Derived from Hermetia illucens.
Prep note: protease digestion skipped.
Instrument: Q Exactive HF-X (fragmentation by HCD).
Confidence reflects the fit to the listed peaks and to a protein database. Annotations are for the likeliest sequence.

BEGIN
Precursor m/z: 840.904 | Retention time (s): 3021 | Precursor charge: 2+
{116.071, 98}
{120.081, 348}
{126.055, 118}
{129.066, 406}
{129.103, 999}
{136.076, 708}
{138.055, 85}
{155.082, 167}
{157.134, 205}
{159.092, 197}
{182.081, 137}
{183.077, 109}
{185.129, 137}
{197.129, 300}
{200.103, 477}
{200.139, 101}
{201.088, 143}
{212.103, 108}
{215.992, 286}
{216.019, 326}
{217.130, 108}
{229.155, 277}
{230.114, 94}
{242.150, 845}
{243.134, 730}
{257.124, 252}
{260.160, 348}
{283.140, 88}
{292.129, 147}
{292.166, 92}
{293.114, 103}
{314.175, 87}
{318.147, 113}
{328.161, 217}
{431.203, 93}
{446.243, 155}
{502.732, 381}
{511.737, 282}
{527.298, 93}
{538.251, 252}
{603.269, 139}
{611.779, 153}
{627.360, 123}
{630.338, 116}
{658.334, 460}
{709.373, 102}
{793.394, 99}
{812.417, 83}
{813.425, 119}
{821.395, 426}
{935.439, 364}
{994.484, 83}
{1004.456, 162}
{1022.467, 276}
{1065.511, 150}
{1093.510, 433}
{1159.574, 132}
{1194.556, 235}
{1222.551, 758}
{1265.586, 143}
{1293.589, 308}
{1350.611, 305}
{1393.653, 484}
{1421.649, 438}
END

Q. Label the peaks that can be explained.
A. y2-H2O = 242.150 | b10 = 1222.551 | y2-NH3 = 243.134 | imm Y = 136.076 | a13 = 1393.653 | internal-AQ = 200.103 | b5 = 658.334 | b13 = 1421.649 | b9 = 1093.510 | b6 = 821.395 | internal-AG = 129.066 | b8-H2O^2 = 502.732 | b7 = 935.439 | y2 = 260.160 | b11 = 1293.589 | b12 = 1350.611 | b8^2 = 511.737 | b8 = 1022.467 | b9-H2O^2 = 538.251 | internal-GAQ = 257.124 | a10 = 1194.556 | internal-AGAQ = 328.161 | b8-H2O = 1004.456 | b10^2 = 611.779 | a9 = 1065.511 | a11 = 1265.586 | internal-AE = 201.088 | b10-NH3^2 = 603.269 | a5 = 630.338 | internal-AE-H2O = 183.077 | b3 = 431.203 | y3-NH3 = 314.175

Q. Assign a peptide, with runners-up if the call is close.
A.
1. [Gln->pyro-Glu]-QYRQVYNSAEAGAQI, probability 99%

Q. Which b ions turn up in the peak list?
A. b3, b5, b6, b7, b8, b9, b10, b11, b12 and b13.

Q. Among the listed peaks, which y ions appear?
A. y2.